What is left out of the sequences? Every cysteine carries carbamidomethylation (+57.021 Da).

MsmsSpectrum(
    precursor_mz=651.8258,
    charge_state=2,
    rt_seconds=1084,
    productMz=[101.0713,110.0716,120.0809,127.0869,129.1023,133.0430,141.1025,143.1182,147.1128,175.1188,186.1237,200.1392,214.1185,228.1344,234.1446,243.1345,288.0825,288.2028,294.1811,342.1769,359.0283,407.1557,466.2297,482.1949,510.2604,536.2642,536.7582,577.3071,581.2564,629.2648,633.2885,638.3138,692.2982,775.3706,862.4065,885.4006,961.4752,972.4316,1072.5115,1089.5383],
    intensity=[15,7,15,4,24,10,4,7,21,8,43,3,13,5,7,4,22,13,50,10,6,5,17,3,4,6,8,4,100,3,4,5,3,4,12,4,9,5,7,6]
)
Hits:
* NVQVSHQEFSK: confident
Modifications: none
Calculated mass: 1301.6364 Da
Backbone bonds with an ion: 8 of 10
From protein: Programmed cell death 6-interacting protein (PDCD6IP, A0A8C0PIN7)
Position in protein: 628-638
Assignments: y(1) = 147.1128, y(2) = 234.1446, y(4) = 510.2604, y(5) = 638.3138, y(6) = 775.3706, y(7) = 862.4065, y(8) = 961.4752, y(9) = 1089.5383, b(2) = 214.1185, b(3) = 342.1769, y(1)-18 = 129.1023, y(9)-17 = 1072.5115, y(9)-18^2 = 536.2642, y(9)-17^2 = 536.7582, a(2) = 186.1237, immonium Q = 101.0713, immonium H = 110.0716, immonium F = 120.0809

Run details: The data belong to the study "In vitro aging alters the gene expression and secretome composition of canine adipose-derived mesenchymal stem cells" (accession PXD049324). Source species: Canis lupus familiaris. The sample: strain: adipose-derived mesenchymal stem cells; material: secretome (conditioned culture medium); health: healthy donor; medium: serum-free DMEM low glucose, 48 h; extract: TCA/deoxycholate protein precipitation, trypsin digest. Proteins were digested with trypsin. The instrument was Q Exactive Plus.